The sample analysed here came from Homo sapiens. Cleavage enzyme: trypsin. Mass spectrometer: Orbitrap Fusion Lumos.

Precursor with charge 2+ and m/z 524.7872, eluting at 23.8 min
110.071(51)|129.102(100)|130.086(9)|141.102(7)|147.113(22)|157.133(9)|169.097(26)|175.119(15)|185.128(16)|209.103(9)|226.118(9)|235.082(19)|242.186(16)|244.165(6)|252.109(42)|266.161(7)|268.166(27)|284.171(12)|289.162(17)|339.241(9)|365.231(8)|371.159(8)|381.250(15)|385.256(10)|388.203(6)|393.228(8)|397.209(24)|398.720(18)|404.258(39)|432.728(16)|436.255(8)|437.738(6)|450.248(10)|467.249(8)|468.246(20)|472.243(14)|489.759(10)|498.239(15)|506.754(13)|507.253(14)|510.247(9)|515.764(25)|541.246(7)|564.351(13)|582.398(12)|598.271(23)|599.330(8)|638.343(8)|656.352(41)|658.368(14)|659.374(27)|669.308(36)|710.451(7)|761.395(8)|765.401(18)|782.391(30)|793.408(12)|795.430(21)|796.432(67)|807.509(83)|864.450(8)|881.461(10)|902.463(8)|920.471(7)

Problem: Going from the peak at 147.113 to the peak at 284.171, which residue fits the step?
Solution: The peaks are 137.058 apart, matching histidine (H) with residue mass 137.059.

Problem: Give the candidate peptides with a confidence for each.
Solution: LAAHGPAFHK, probability 99%

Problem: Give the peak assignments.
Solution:
110.071 → immonium H
129.102 → y1-H2O
130.086 → y1-NH3
147.113 → y1
157.133 → a2
185.128 → b2
226.118 → GPA internal
266.161 → y2-H2O
284.171 → y2
365.231 → a4
393.228 → b4
397.209 → y7++
432.728 → y8++
450.248 → b5
468.246 → y9++
599.330 → y5
656.352 → y6
765.401 → b8
793.408 → y7
864.450 → y8
902.463 → b9

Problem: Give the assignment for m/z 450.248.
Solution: That's b5 at m/z 450.248, in other words the first 5 residues (LAAHG), charge 1+.

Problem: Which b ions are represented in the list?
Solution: b2, b4, b5, b8 and b9.